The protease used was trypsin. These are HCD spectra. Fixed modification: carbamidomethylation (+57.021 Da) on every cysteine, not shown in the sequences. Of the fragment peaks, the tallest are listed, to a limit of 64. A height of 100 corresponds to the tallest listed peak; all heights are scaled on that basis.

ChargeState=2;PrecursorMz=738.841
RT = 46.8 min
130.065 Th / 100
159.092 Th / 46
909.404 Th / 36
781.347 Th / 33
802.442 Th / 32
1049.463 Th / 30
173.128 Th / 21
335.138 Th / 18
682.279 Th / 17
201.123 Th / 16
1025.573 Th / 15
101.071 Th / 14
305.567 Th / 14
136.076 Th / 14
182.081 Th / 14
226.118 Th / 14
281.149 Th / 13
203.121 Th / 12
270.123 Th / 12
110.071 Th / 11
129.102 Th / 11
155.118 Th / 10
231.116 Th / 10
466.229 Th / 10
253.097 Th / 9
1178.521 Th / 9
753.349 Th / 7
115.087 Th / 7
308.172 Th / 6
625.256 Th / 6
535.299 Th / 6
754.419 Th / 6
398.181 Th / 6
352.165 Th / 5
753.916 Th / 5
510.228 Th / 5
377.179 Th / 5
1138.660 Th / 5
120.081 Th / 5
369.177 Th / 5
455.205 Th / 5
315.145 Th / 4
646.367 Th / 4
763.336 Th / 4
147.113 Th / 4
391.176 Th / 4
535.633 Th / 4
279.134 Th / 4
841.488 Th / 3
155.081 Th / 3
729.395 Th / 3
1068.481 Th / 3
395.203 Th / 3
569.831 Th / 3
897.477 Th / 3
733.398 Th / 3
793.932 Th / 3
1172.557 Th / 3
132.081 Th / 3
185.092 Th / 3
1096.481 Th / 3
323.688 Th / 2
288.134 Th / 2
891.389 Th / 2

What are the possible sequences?
VAHSDDGVQWTVY, probability 99%

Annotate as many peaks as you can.
101.071 is imm. Q; 110.071 is imm. H; 136.076 is imm. Y; 159.092 is imm. W; 182.081 is y1; 281.149 is y2; 308.172 is b3; 391.176 is b8^2+; 395.203 is b4; 455.205 is b9^2+; 510.228 is b5; 625.256 is b6; 682.279 is b7; 753.349 is a8; 763.336 is b8-H2O; 781.347 is b8; 891.389 is b9-H2O; 909.404 is b9; 1178.521 is b11-H2O